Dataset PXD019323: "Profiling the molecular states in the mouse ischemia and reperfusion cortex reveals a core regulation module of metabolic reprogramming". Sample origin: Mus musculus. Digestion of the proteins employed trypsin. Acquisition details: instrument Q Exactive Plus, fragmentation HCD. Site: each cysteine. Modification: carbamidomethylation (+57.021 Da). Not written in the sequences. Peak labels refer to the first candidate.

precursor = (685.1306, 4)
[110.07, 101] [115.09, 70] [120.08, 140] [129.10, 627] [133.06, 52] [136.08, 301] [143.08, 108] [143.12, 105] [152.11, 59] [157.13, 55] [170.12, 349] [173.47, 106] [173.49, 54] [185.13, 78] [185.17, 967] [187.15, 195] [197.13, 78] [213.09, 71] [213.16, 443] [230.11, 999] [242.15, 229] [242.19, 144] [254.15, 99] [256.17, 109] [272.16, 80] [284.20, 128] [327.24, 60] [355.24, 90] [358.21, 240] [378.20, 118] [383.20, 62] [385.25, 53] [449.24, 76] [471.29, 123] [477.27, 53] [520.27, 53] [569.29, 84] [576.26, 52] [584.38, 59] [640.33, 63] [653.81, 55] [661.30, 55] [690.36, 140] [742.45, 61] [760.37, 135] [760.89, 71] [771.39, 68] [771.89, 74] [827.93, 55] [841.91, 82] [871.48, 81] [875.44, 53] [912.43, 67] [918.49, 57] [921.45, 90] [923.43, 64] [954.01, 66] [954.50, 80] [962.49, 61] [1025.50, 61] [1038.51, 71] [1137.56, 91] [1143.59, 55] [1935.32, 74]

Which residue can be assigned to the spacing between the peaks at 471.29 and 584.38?
The spacing comes out at 113.09. That corresponds to leucine or isoleucine (L/I), residue mass 113.08.

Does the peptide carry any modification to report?
Yes, it has hydroxyisobutyrylation on K7.

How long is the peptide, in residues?
24 residues.

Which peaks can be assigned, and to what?
imm H 110.07, int. AA-CO 115.09, y1 133.06, imm Y 136.08, int. AA 143.08, int. LA-CO 157.13, int. LA 185.13, a2 185.17, y2-NH3 213.09, b2 213.16, y2 230.11, int. AAV 242.15, int. LK 242.19, int. ALS-H2O 254.15, int. LAA 256.17, int. ALS 272.16, b3 284.20, a4 327.24, b4 355.24, y3 358.21, int. YK(+86.04) 378.20, int. YK(+86.04)A 449.24, y4 471.29, int. VYK(+86.04) 477.27, y5 584.38, y7 742.45, y8 871.48, y16^2 918.49, y17^2 954.01

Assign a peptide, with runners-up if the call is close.
* VLAAVYK(+86.04)ALSDHHVYLEGTLLKPN (0.90)

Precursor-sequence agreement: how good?
Against the calculated m/z of 685.1285, the error is +3.0 ppm.

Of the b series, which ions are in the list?
b2, b3 and b4.

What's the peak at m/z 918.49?
The m/z 918.49 peak is y16^2, meaning the last 16 residues (LSDHHVYLEGTLLKPN), charge 2+.